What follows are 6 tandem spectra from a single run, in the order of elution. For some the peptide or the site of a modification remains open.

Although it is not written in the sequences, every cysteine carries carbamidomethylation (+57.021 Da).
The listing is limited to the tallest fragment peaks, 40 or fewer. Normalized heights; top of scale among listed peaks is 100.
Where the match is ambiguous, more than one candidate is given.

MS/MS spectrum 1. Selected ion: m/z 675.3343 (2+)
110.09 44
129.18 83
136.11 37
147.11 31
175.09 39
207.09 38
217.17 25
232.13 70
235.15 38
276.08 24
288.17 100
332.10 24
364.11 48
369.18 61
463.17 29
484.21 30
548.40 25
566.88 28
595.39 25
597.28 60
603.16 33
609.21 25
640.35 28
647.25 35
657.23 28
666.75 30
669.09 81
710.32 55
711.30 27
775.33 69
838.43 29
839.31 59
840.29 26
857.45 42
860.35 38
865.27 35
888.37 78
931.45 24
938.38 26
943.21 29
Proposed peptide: KVAWFDQQN[Deamidated]GR [0.55]
Explained peaks:
ion	m/z
y(1)	175.09
y(2)	232.13
y(5)	603.16
y(7)	865.27

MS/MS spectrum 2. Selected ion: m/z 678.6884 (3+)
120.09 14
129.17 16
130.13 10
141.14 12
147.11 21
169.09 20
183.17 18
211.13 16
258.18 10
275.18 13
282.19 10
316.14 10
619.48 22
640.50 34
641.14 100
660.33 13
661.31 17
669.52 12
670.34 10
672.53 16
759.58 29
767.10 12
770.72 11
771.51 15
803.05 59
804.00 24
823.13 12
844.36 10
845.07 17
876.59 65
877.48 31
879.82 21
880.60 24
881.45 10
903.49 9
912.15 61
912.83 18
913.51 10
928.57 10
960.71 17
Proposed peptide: LPAFSGVIM[Oxidation]NREENAIQK via the M+1 peak [0.99]
Intensity explained: 53%
Species: Mus musculus
Explained peaks:
ion	m/z
immonium F	120.09
y(1)	147.11
a(2)	183.17
b(2)	211.13
y(2)-NH3	258.18
y(2)	275.18
b(3)	282.19
y(17)+++	641.14
y(13)++	759.58
y(14)++	803.05
y(15)++	876.59
b(16)++	879.82
y(16)++	912.15
y(17)++	960.71

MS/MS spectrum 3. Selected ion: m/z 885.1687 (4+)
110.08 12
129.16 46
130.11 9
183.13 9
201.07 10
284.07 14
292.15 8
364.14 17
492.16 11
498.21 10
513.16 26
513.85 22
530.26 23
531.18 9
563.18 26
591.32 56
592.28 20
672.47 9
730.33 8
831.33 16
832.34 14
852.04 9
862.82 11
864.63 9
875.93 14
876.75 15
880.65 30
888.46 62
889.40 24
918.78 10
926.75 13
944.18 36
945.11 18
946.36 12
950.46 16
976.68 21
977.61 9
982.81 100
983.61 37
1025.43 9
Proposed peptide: KYEAVPADASSSSEVKGEMWCVVHGTSLPGNSR via the M+2 peak [0.99]
Intensity explained: 58%
Species: Mus musculus
Explained peaks:
ion	m/z
immonium H	110.08
b(2)	292.15
b(4)	492.16
y(5)-NH3 or y(10)++	513.16
y(5)	530.26
y(5) isotope	531.18
b(5)	591.32
b(5) isotope	592.28
y(18)+++	672.47
y(7)	730.33
y(8)	831.33
y(24)+++	864.63
y(9)	888.46
y(9) isotope	889.40
b(18)++	918.78
y(26)+++	926.75
y(17)++	944.18
y(27)+++	950.46
y(28)+++	982.81
y(10)	1025.43

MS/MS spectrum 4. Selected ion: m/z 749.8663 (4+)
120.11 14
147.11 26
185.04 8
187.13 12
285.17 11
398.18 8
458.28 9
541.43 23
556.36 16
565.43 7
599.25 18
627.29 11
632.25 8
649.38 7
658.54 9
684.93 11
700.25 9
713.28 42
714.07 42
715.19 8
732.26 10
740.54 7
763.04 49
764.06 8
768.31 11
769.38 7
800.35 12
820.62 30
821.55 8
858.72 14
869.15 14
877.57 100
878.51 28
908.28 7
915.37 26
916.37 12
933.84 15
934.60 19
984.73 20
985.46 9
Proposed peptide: FHISPEGFLTINDVGTADAGRYECVAR via the M+1 peak [0.98]
Intensity explained: 55%
Species: Mus musculus
Explained peaks:
ion	m/z
immonium F	120.11
b(2)	285.17
b(3)	398.18
b(8)++	458.28
y(9)++ or y(15)-H2O+++	541.43
b(10)++	565.43
y(12)++	684.93
y(13)++	713.28
y(14)++	763.04
b(7)	768.31
y(15)++	820.62
y(16)++	877.57
b(8)	915.37
b(8) isotope	916.37
y(17)++	933.84
y(18)++ or b(19)-H2O++	984.73

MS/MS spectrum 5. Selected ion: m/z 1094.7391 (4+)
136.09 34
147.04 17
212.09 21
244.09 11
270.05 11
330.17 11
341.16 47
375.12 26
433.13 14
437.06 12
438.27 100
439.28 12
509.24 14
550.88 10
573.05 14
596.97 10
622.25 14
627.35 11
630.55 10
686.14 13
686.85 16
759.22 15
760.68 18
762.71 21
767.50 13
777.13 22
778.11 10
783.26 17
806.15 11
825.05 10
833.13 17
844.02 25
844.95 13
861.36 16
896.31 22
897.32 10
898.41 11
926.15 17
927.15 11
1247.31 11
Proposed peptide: NQHCGGELGDYTGYIESPNYPGDYPANAECVWHIAPPPK via the M+2 peak [0.85]
Intensity explained: 47%
Species: Mus musculus
Explained peaks:
ion	m/z
immonium Y	136.09
y(1)	147.04
y(2)	244.09
y(3)	341.16
y(4)	438.27
y(4) isotope	439.28
y(5)	509.24
y(6)	622.25
b(7)	783.26
y(15)++	844.02
b(8)	896.31
b(8) isotope	897.32
y(22)++	1247.31

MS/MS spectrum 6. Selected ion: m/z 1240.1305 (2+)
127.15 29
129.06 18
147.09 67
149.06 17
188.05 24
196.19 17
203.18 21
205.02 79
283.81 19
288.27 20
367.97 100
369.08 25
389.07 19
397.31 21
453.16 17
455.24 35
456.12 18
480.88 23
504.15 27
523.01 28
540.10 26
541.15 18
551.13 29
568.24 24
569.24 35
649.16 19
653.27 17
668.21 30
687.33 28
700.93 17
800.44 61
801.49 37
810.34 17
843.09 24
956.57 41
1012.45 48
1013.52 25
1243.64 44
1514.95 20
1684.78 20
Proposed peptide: GM[Oxidation]YLSPEGLTAVSGSPDLANLTLR via the M+1 peak [0.99]
Intensity explained: 52%
Species: Mus musculus
Explained peaks:
ion	m/z
b(2)	205.02
y(2)	288.27
b(3)	367.97
b(3) isotope	369.08
y(3)	389.07
a(4)	453.16
a(5)	540.10
b(5)-NH3	551.13
b(5)	568.24
y(6)	687.33
y(7)	800.44
y(7) isotope	801.49
y(17)++	843.09
y(9)	1012.45
y(9) isotope	1013.52
y(12)	1243.64
y(17)	1684.78

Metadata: The sample was sourced from Mus musculus. The study asks how the piRNA-guided protein MIWI2 directs de novo DNA methylation of young transposable elements in male foetal germ cells. Anti-HA affinity purifications from foetal testes of mice carrying HA-tagged SPOCD1 were compared with the same purification from wild-type testes to find SPOCD1-associated proteins, with lysates treated with benzonase. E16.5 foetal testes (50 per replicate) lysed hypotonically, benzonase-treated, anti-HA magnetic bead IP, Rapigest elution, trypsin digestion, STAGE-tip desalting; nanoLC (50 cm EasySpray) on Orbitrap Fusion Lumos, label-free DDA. Sample details: material: foetal testis; time: embryonic day 16.5; genotype: Spocd1 HA-tagged (Spocd1HA/+); treatment: benzonase; extract: anti-HA immunoprecipitation. Proteolysis was carried out with trypsin. Spectra were recorded on Orbitrap Fusion Lumos using HCD fragmentation. The fragment scans are low resolution (about ±0.5 m/z).